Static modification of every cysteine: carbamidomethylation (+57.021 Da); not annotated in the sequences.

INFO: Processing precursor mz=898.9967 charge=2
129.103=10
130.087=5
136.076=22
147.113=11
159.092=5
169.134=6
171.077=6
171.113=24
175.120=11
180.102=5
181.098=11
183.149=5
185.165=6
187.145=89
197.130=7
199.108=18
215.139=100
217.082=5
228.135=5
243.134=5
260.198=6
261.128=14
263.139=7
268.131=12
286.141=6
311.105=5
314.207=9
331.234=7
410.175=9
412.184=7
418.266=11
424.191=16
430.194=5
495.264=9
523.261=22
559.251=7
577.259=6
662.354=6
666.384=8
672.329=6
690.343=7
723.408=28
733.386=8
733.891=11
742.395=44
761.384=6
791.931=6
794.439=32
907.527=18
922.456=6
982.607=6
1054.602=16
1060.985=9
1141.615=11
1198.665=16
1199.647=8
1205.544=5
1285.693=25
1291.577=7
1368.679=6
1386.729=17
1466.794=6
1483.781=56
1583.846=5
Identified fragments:
147.11,y1
260.20,y2
331.23,y3
418.27,y4
666.38,y6
723.41,y7
794.44,y8
907.53,y9
1054.60,y10
1141.62,y11
1198.67,y12
1285.69,y13
1386.73,y14
1483.78,y15
742.40,y15^2+
791.93,y16^2+
215.14,b2
314.21,b3
129.10,y1-18
130.09,y1-17
733.39,y15-18^2+
733.89,y15-17^2+
197.13,b2-18
187.15,a2
171.11,int. PT-28
181.10,int. PT-18
199.11,int. PT
268.13,int. PTS-18
286.14,int. PTS
430.19,int. PTSGS
577.26,int. PTSGSF
Assignment: TIVPTSGSFLAGTFSALK
Est. probability: 0.99
Modified residues: none
Chemical formula: C83H133N19O25
Mass error: +3.8 ppm
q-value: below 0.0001
Order not fixed by the main ion series: T1-I2, T13-F14

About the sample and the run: The protease used was trypsin. MS/MS fragmentation: HCD.